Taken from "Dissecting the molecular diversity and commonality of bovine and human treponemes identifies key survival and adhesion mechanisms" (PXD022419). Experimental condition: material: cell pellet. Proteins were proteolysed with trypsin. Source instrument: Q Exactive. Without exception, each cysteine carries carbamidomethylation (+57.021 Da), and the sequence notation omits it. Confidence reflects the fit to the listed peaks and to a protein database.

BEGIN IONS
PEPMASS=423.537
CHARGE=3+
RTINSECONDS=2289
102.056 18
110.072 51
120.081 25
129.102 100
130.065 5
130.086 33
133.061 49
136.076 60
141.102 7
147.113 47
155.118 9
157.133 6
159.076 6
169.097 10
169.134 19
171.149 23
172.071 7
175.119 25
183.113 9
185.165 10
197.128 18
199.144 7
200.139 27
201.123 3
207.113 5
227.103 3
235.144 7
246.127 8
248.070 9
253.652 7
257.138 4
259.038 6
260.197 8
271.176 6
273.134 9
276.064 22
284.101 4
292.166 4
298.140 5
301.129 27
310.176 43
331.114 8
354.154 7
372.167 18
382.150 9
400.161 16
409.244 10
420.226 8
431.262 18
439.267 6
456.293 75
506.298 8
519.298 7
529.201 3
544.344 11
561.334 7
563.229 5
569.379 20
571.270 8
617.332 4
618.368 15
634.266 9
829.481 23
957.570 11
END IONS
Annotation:
  102.056 imm E
  110.072 imm H
  120.081 imm F
  129.102 y(1)-H2O
  130.086 y(1)-NH3
  136.076 imm Y
  147.113 y(1)
  207.113 a(2)
  253.652 y(4)^2
  292.166 y(2)-H2O
  310.176 y(2)
  354.154 b(3)-H2O
  372.167 b(3)
  400.161 int(HFD)
  409.244 y(3)
  506.298 y(4)
  529.201 int(HFDE)
  563.229 int(YHFD)
  617.332 y(5)-H2O
  634.266 b(5)
Likeliest peptide: AYHFDEPVYK
How sure: 99%
Elemental formula: C61H81N13O17
Share of listed intensity explained: 45%
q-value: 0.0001
From protein: Oligopeptide ABC transporter permease OppB (oppB, A0A0B7GQB3)
Location: 52-61
Order taken from the database: A1-H3, F4-D5